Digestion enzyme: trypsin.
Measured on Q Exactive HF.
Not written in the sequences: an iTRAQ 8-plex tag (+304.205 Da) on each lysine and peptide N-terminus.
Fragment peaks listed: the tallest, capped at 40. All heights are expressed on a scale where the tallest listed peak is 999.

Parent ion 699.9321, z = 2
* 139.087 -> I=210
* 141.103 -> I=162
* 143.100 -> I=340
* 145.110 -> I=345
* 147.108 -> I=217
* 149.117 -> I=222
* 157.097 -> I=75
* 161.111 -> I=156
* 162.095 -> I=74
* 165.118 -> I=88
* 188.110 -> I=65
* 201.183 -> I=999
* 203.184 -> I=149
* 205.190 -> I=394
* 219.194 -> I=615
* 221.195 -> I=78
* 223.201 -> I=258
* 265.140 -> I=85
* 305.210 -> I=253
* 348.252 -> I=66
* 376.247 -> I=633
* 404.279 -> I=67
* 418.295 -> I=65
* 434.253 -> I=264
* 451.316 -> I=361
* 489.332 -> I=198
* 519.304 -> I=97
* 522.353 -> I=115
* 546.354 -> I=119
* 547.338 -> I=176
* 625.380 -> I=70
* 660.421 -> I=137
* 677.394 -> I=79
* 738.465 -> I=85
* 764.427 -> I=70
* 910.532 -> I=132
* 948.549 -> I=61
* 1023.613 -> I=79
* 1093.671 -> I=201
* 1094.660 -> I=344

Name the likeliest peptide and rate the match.
AIGMSLAK [99%]

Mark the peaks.
376.247 → b1
451.316 → y1
305.210 → cleaved tag
489.332 → b2
910.532 → y6
546.354 → b3
522.353 → y2
1023.613 → y7
677.394 → b4
764.427 → b5
348.252 → a1
948.549 → b7

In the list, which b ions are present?
b1, b2, b3, b4, b5 and b7.